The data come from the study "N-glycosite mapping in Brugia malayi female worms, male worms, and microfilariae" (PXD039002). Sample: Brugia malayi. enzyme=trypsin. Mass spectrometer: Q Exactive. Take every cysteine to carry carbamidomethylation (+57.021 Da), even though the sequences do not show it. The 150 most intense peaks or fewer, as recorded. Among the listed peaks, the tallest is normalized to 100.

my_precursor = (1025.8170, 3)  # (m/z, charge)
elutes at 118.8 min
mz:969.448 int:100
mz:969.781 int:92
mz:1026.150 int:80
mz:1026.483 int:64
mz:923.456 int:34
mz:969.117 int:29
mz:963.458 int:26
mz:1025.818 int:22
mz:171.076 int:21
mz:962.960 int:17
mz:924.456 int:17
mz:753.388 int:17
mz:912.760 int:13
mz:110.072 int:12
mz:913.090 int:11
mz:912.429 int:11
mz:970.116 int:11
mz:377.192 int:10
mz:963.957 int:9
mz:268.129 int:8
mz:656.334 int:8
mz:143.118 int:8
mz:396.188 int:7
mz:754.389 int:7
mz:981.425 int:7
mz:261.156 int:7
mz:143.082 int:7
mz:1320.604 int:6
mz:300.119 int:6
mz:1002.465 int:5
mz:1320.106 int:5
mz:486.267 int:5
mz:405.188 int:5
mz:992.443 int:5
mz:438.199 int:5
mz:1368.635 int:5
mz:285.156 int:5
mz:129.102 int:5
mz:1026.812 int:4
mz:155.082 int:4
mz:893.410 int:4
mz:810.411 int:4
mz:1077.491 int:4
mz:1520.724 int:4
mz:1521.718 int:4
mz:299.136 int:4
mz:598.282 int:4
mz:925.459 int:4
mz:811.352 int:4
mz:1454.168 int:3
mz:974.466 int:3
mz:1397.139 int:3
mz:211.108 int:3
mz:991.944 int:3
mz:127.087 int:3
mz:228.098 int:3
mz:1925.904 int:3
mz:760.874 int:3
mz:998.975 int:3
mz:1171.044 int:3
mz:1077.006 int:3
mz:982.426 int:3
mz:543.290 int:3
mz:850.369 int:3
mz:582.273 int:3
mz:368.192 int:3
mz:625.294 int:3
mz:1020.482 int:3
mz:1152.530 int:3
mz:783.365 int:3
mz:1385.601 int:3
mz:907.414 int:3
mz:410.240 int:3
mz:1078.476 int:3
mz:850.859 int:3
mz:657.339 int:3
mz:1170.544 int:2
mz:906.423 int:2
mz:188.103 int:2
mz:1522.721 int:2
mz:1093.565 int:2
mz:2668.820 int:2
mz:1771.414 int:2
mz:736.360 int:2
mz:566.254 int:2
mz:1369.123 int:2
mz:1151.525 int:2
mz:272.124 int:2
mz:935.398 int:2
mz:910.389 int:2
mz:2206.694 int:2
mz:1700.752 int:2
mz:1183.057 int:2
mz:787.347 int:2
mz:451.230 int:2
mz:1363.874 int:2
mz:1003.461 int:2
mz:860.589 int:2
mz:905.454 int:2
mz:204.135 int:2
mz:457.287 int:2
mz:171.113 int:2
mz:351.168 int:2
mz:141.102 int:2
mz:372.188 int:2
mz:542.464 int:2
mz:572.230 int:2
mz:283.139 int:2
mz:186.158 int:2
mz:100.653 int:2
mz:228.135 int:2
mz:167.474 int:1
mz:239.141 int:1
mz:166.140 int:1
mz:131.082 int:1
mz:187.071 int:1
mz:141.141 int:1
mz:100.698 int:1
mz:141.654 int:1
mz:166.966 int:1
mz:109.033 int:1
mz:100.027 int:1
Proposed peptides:
- GLP[+15.9949]GP[+15.9949]PGQSGEAAPP[+15.9949]GHP[+15.9949]GEQGIP[+15.9949]GPP[+15.9949]GPQGGK - very weak, 20%
- GLP[+15.9949]GPP[+15.9949]GQSGEAAP[+15.9949]PGHP[+15.9949]GEQGIP[+15.9949]GPP[+15.9949]GPQGGK - very weak, 15%
Positional isomers that this scan does not fully resolve.
Neutral mass: 3074.429 Da
Interpreted peaks under the best match:
110.072	Imm-H
129.102	y1-18
131.082	y3(2+)
143.118	a2
171.113	b2
204.135	y2
261.156	y3
268.129	internal-GP[+15.9949]P
272.124	internal-EAA
283.139	internal-PGQ
300.119	internal-P[+15.9949]GE
372.188	y4-17
377.192	y8(2+)
396.188	internal-P[+15.9949]PGQ
405.188	internal-PP[+15.9949]GH
438.199	internal-P[+15.9949]GP[+15.9949]PG
486.267	y5
543.290	y6
566.254	internal-P[+15.9949]GP[+15.9949]PGQ
598.282	internal-P[+15.9949]GEQGI
656.334	y7
657.339	y7+i
736.360	b8
753.388	y8
754.389	y8+i
760.874	y16(2+)
810.411	y9
906.423	y10-17
923.456	y10
924.456	y10+i
925.459	y10+2i
962.960	y20(2+)
963.458	y20(2+)+i
963.957	y20(2+)+2i
969.117	y31(3+)
991.944	b21(2+)
992.443	b11-17
1025.818	precursor(3+)
1077.006	b23(2+)
1093.565	y12
1151.525	b13
1152.530	b13+i
1170.544	y25(2+)
1171.044	y25(2+)+i
1520.724	y16
1521.718	y16+i
1522.721	y16+2i